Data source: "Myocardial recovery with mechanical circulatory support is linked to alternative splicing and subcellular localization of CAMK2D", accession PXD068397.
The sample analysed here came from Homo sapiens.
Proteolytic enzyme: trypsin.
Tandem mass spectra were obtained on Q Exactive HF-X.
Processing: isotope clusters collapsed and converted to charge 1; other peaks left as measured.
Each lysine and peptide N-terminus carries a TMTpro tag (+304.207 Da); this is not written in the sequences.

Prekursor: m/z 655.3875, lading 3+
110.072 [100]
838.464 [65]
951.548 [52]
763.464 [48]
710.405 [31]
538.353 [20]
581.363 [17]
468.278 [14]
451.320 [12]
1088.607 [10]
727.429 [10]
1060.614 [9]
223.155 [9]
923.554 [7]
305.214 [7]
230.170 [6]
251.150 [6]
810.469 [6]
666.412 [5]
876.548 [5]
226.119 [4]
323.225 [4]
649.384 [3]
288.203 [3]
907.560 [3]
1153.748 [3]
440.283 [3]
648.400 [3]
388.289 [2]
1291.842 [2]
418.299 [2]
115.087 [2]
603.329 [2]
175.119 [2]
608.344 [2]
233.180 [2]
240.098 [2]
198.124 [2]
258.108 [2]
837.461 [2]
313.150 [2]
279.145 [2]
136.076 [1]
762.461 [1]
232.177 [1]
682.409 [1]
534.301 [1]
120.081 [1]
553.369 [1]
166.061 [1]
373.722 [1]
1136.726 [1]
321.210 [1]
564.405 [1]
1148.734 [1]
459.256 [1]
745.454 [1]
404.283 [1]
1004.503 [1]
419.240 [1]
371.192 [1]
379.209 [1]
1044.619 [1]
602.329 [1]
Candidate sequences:
1. YLEQLHLPQSK: firm
Formula: C78[13C]14H148N18[15N]4O24 | Calculated monoisotopic mass: 1963.1388 Da | Share of listed intensity explained: 87% | Bonds covered: 10 of 10 | Taxon: Homo sapiens | Precursor neutral mass: 1963.141 Da
Peak identities:
immonium H: 110.072
b4: 838.464
b5: 951.548
y4: 763.464
b3: 710.405
y2: 538.353
b2: 581.363
b1: 468.278
y1: 451.320
b6: 1088.607
a6: 1060.614
internal LH-CO: 223.155
a5: 923.554
whole tag: 305.214
internal LH: 251.150
a4: 810.469
y3: 666.412
y5: 876.548
internal PQ: 226.119
precursor-H2O³⁺: 649.384
a1: 440.283
y3-H2O: 648.400
internal EQ-H2O: 240.098
internal PQ-CO: 198.124
internal EQ: 258.108
internal PQS: 313.150
immonium Y: 136.076
a3: 682.409
a2: 553.369
y4-NH3²⁺: 373.722
y4-H2O: 745.454
internal LEQ: 371.192
internal QLH: 379.209